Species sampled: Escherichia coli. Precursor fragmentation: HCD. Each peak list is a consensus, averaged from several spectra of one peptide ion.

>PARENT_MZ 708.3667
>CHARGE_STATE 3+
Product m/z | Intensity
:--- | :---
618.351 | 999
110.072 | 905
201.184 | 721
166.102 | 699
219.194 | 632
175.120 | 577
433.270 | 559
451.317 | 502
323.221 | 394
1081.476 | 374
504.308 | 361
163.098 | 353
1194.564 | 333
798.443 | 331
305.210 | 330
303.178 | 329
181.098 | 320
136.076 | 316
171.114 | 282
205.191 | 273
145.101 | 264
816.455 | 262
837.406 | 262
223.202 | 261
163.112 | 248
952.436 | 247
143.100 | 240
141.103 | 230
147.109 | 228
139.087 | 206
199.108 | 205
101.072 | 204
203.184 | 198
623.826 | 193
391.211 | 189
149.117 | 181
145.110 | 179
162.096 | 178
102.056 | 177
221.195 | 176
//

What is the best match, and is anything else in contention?
[+304.2054]-QANPTIIEDNC[+57.0215]FIGAR 99%

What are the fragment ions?
b_3+: 618.351
y_1+: 175.120
b_1+: 433.270
y_9+: 1081.476
b_2+: 504.308
y_10+: 1194.564
b_5-H2O+: 798.443
whole tag: 305.210
y_3+: 303.178
b_5+: 816.455
y_7+: 837.406
y_8+: 952.436
Q immonium: 101.072
E immonium: 102.056

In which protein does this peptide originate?
2,3,4,5-tetrahydropyridine-2,6-dicarboxylate N-succinyltransferase (dapD, P0A9D8), residues 172 to 187.

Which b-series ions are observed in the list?
b1, b2, b3 and b5.

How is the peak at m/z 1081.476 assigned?
m/z 1081.476: y_9+, the last 9 residues (EDNCFIGAR), charge 1+.

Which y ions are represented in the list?
y1, y3, y7, y8, y9 and y10.